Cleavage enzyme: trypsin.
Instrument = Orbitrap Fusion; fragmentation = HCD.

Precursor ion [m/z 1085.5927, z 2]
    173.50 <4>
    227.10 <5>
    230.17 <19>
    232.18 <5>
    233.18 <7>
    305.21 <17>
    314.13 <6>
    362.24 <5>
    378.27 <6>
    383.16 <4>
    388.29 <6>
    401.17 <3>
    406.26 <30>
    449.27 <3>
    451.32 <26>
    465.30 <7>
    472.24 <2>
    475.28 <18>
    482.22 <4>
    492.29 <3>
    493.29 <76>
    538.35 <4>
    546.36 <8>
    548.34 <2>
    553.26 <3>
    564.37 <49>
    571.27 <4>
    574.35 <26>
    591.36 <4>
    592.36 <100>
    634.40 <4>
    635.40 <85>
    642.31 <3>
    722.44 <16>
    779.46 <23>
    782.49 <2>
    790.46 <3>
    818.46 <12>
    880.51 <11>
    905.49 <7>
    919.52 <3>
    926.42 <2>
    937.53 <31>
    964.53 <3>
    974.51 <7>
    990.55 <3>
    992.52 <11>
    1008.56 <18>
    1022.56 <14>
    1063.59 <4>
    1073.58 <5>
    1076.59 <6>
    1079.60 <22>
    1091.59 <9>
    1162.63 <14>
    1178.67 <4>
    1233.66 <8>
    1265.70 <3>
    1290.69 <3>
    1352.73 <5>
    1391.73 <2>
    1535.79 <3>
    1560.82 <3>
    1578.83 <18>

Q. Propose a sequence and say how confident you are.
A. (+304.21)-TSVPESSVAAGTGSPSK(+304.21) (firm)

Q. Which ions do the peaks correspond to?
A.
mz,ion
227.10,internal PE
305.21,intact tag
314.13,internal PES
378.27,a1
401.17,internal PESS
406.26,b1
451.32,y1
465.30,a2
475.28,b2-H2O
493.29,b2
538.35,y2
564.37,a3
571.27,internal PESSVA
574.35,b3-H2O
592.36,b3
635.40,y3
722.44,y4
779.46,y5
790.46,a5
818.46,b5
880.51,y6
905.49,b6
919.52,y7-H2O
937.53,y7
964.53,a7
974.51,b7-H2O
990.55,y8-H2O
992.52,b7
1008.56,y8
1063.59,a8
1073.58,b8-H2O
1076.59,parent-H2O^2
1079.60,y9
1091.59,b8
1162.63,b9
1178.67,y10
1233.66,b10
1265.70,y11
1290.69,b11
1352.73,y12
1391.73,b12
1535.79,b14
1560.82,y14-H2O
1578.83,y14

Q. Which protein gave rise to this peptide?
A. LIM and calponin homology domains 1 (Limch1, A0A8I5XVC5), residues 960 to 976.

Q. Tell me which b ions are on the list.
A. b1, b2, b3, b5, b6, b7, b8, b9, b10, b11, b12 and b14.